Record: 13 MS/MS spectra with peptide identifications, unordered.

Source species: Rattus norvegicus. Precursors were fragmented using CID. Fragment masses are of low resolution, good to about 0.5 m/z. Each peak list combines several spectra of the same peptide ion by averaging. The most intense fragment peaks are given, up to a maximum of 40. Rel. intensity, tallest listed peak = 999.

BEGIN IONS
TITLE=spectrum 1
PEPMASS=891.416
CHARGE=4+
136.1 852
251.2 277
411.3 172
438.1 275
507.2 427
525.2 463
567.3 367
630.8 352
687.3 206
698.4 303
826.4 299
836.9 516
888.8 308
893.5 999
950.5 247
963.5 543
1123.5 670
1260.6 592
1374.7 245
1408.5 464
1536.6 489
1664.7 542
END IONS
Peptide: E(-18.01)YYSEADASHC(+57.02)IQQILEAVLHC(+57.02)HQMGVVHR (firm, 99%)
PTMs: cyclisation to pyroglutamate on E1, carbamidomethylation on C11 and carbamidomethylation on C22
Bond coverage: 15 of 29
Ion assignments: 893.5 [y15^2] | 136.1 [imm. Y] | 1123.5 [y9] | 1260.6 [y10] | 963.5 [y8] | 1664.7 [b14] | 836.9 [y14^2] | 1536.6 [b13] | 1408.5 [b12] | 525.2 [b4] | 507.2 [b4-H2O] | 567.3 [y5] | 630.8 [y10^2] | 698.4 [y6] | 826.4 [y7] | 438.1 [b3] | 950.5 [y16^2] | 687.3 [y11^2] | 411.3 [y3]

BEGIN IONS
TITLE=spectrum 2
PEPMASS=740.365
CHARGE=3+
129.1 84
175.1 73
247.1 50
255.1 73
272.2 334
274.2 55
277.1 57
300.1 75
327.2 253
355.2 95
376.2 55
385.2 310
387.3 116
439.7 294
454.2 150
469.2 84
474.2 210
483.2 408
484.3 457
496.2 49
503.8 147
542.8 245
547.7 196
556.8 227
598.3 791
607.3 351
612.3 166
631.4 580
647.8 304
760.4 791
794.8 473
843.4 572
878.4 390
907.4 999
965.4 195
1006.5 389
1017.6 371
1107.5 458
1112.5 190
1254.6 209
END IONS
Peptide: Q(-17.03)SGVKEEHSFTVM(+15.99)EFVLPR (firm, 99%)
PTMs: cyclisation to pyroglutamate on Q1 and oxidation on M13
Bond coverage: 13 of 18
Ion assignments: 907.4 [y7] | 598.3 [b11-H2O^2] | 760.4 [y6] | 631.4 [y5] | 794.8 [b14^2] | 1107.5 [y9] | 484.3 [y4] | 483.2 [b5 or b9^2] | 878.4 [b8] | 1006.5 [y8] | 607.3 [b11^2] | 272.2 [y2] | 385.2 [y3] | 647.8 [b12-H2O^2] | 439.7 [b8^2] | 327.2 [a4] | 556.8 [b10^2] | 474.2 [b9-H2O^2] | 1254.6 [y10] | 547.7 [b10-H2O^2] | 965.4 [b9] | 1112.5 [b10] | 612.3 [b6] | 454.2 [y7^2] | 503.8 [y8^2] | 355.2 [b4] | 255.1 [y2-NH3] | 175.1 [y1]

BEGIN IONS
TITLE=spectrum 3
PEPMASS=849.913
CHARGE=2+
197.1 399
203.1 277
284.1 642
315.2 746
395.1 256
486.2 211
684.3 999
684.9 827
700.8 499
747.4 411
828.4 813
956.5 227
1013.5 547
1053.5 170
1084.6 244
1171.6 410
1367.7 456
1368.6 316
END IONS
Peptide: MAEPVSAGQPEGMVPAK (firm, 99%)
PTMs: none
Bond coverage: 8 of 16
Ion assignments: 684.3 [y14^2] | 828.4 [y8] | 315.2 [y3] | 1013.5 [y10] | 1367.7 [y14] | 1171.6 [y12] | 1368.6 [y14 13C] | 203.1 [b2] | 1084.6 [y11] | 956.5 [y9]

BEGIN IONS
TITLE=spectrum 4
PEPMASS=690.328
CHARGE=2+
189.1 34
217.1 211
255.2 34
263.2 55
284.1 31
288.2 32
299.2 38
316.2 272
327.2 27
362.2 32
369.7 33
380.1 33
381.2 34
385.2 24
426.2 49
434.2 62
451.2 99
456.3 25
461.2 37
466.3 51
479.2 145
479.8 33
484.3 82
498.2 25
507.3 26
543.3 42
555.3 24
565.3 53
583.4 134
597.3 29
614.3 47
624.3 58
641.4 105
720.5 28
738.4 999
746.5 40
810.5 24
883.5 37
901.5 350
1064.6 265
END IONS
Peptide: SEVYYPGETVVH (firm, 99%)
PTMs: none
Bond coverage: 6 of 11
Ion assignments: 738.4 [y7] | 901.5 [y8] | 316.2 [b3] | 1064.6 [y9] | 217.1 [b2] | 479.2 [b4] | 641.4 [y6] | 451.2 [a4 or y8^2] | 624.3 [b5-H2O] | 614.3 [a5] | 299.2 [b3-NH3] | 883.5 [y8-H2O] | 461.2 [b4-H2O] | 255.2 [y2] | 189.1 [a2] | 369.7 [y7^2] | 288.2 [a3] | 720.5 [y7-H2O]

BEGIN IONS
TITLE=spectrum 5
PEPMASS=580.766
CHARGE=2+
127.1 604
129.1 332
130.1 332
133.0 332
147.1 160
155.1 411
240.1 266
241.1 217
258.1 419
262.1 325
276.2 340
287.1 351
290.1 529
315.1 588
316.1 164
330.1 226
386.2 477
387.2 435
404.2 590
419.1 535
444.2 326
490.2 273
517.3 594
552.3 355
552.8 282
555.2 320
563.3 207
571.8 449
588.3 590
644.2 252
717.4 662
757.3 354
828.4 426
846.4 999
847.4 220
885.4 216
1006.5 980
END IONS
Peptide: GPC(+57.02)EEAIQEK (firm, 99%)
PTMs: carbamidomethylation on C3
Bond coverage: 9 of 9
Ion assignments: 846.4 [y7] | 1006.5 [y8] | 717.4 [y6] | 127.1 [a2] | 517.3 [y4] | 404.2 [y3] | 588.3 [y5] | 315.1 [b3] | 571.8 [parent-H2O^2] | 155.1 [b2] | 552.3 [y9^2] | 757.3 [b7] | 287.1 [a3] | 276.2 [y2] | 129.1 [y1-H2O] | 444.2 [b4] | 555.2 [b5-H2O] | 644.2 [b6] | 847.4 [y7 13C] | 885.4 [b8] | 147.1 [y1]

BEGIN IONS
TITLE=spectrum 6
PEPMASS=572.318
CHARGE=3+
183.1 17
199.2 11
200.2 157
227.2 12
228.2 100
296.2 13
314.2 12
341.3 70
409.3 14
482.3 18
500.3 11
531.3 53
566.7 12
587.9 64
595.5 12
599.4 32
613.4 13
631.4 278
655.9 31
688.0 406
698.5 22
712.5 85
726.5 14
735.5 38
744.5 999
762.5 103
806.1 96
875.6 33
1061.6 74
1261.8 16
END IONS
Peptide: NILLSIGELPKEM(+15.99)NK (firm, 99%)
PTMs: oxidation on M13
Bond coverage: 7 of 14
Ion assignments: 744.5 [y13^2] | 688.0 [y12^2] | 631.4 [y11^2] | 200.2 [a2] | 762.5 [y6] | 228.2 [b2] | 1061.6 [y9] | 341.3 [b3] | 587.9 [y10^2] | 531.3 [y9^2] | 735.5 [y13-H2O^2] | 875.6 [y7] | 1261.8 [y11]

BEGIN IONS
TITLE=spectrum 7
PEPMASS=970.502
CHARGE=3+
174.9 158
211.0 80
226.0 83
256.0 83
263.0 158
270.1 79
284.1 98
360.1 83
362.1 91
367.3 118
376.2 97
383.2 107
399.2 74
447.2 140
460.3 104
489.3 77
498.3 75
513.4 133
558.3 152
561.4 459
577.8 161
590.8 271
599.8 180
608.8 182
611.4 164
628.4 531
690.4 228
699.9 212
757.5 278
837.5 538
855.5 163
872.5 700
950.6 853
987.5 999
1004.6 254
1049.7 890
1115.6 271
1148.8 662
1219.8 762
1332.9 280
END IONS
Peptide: RVKEDEDDKTVM(+15.99)DLAVVLFETATLR (firm, 99%)
PTMs: oxidation on M12
Bond coverage: 16 of 24
Ion assignments: 987.5 [b8] | 1049.7 [y9] | 950.6 [y8] | 1219.8 [y11] | 872.5 [b7] | 1148.8 [y10] | 837.5 [y7] | 628.4 [b5] | 561.4 [y5] | 1332.9 [y12] | 757.5 [b6] | 1115.6 [b9] | 690.4 [y6] | 608.8 [b10^2] | 611.4 [b5-NH3] | 855.5 [b7-NH3] | 558.3 [b9^2] | 513.4 [b4] | 367.3 [b3-NH3] | 460.3 [y4]

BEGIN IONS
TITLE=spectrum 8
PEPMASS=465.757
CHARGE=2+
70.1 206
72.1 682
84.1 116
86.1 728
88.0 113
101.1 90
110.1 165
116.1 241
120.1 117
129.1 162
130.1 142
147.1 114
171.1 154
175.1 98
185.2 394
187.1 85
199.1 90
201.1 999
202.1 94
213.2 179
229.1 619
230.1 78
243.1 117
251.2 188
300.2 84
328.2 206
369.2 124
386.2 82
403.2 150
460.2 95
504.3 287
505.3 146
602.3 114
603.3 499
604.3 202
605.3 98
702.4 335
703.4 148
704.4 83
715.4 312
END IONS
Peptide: DLVVTPMR (firm, 99%)
PTMs: none
Bond coverage: 5 of 7
Ion assignments: 201.1 [a2] | 86.1 [imm. L/I] | 72.1 [imm. V] | 229.1 [b2] | 603.3 [y5] | 702.4 [y6] | 504.3 [y4] | 70.1 [imm. P] | 328.2 [b3] | 604.3 [y5 13C] | 403.2 [y3] | 703.4 [y6 13C] | 88.0 [a1] | 175.1 [y1] | 300.2 [a3] | 386.2 [y3-NH3]

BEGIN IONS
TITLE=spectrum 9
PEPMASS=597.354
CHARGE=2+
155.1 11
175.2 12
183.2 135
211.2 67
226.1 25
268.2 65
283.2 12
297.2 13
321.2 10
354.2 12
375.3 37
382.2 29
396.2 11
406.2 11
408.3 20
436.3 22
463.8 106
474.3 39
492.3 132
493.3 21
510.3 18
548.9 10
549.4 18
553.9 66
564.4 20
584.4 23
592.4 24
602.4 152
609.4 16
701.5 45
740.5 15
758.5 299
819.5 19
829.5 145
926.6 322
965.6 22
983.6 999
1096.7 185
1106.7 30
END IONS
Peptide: PLGPAGVQVSLR (firm, 99%)
PTMs: none
Bond coverage: 10 of 11
Ion assignments: 983.6 [y10] | 926.6 [y9] | 758.5 [y7] | 1096.7 [y11] | 602.4 [y5] | 829.5 [y8] | 183.2 [a2] | 492.3 [y10^2] | 463.8 [y9^2] | 211.2 [b2] | 268.2 [b3] | 701.5 [y6] | 474.3 [y4] | 375.3 [y3] | 592.4 [b7] | 584.4 [y5-H2O] | 965.6 [y10-H2O] | 436.3 [b5] | 493.3 [b6] | 564.4 [a7] | 819.5 [b9] | 740.5 [y7-H2O] | 175.2 [y1]

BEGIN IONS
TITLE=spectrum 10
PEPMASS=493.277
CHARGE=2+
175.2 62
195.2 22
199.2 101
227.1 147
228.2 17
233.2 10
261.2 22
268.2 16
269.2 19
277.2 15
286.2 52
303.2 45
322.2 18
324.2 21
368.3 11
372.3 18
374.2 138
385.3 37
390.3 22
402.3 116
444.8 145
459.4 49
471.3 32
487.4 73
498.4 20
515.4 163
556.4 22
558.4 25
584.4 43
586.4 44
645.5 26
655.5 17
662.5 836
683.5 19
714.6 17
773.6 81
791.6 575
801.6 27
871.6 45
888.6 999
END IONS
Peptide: PPEFLVQR (firm, 99%)
PTMs: none
Bond coverage: 7 of 7
Ion assignments: 888.6 [y7] | 662.5 [y5] | 791.6 [y6] | 515.4 [y4] | 444.8 [y7^2] | 402.3 [y3] | 773.6 [y6-H2O] | 175.2 [y1] | 286.2 [y2-NH3] | 871.6 [y7-NH3] | 303.2 [y2] | 584.4 [b5] | 385.3 [y3-NH3] | 471.3 [b4] | 645.5 [y5-NH3] | 556.4 [a5] | 195.2 [b2] | 324.2 [b3]

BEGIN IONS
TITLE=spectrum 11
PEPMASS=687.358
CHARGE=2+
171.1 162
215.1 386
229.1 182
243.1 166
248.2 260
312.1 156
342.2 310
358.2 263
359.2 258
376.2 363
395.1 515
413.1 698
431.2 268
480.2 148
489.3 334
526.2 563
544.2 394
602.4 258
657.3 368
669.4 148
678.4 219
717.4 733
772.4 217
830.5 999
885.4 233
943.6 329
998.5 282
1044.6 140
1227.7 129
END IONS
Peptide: MDELLDLQLQR (firm, 98%)
PTMs: none
Bond coverage: 5 of 10
Ion assignments: 830.5 [b7] | 717.4 [b6] | 526.2 [y4-H2O] | 544.2 [y4] | 657.3 [y5] | 376.2 [b3] | 489.3 [b4] | 998.5 [y8] | 358.2 [b3-H2O] | 602.4 [b5] | 885.4 [y7] | 678.4 [parent-H2O^2] | 772.4 [y6] | 229.1 [b2-H2O]

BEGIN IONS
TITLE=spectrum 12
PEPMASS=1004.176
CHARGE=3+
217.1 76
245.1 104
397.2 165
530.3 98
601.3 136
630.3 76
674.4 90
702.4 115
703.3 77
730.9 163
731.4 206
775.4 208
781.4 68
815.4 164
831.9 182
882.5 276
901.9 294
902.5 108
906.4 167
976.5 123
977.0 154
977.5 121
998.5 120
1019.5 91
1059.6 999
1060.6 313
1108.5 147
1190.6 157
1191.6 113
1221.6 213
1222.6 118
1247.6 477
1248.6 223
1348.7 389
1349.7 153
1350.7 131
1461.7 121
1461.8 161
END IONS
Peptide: AMPFTSSC(+57.02)LIIGSLALTGMPFLTGFYSK (good, 90%)
PTMs: carbamidomethylation on C8
Bond coverage: 11 of 27
Ion assignments: 1059.6 [y9] | 1247.6 [y11] | 1348.7 [y12] | 1060.6 [y9 13C] | 901.9 [b18-H2O^2] | 882.5 [b17^2 or b8] | 1248.6 [y11 13C] | 1221.6 [b11] | 775.4 [b15^2] | 831.9 [b16^2] | 397.2 [y3] | 815.4 [y7] | 730.9 [b14-H2O^2] | 1461.8 [y13] | 1190.6 [y10] | 1349.7 [y12 13C] | 1108.5 [b10] | 601.3 [y5] | 976.5 [b19^2] | 998.5 [parent-H2O^3] | 1222.6 [b11 13C] | 702.4 [y6] | 1191.6 [y10 13C] | 530.3 [b5-H2O or y9^2] | 217.1 [y2-NH3]

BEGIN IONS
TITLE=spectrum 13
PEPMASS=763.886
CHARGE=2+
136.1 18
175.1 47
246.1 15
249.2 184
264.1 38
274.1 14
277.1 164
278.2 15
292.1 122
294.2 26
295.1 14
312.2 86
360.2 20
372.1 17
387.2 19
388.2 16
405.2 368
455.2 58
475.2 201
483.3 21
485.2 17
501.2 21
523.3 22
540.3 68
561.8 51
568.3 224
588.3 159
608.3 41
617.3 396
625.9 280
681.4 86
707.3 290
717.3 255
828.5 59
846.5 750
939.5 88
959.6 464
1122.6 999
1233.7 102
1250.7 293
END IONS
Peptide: IYQYIEEIYHR (firm, 99%)
PTMs: none
Bond coverage: 10 of 10
Ion assignments: 1122.6 [y8] | 846.5 [y6] | 959.6 [y7] | 405.2 [b3] | 1250.7 [y9] | 707.3 [y10^2] | 625.9 [y9^2] | 717.3 [y5] | 568.3 [b4] | 475.2 [y3] | 249.2 [a2] | 277.1 [b2] | 588.3 [y4] | 1233.7 [y9-NH3] | 939.5 [b7] | 681.4 [b5] | 312.2 [y2] | 540.3 [a4] | 828.5 [y6-H2O] | 561.8 [y8^2] | 175.1 [y1] | 294.2 [y2-H2O] | 387.2 [b3-H2O] | 136.1 [imm. Y]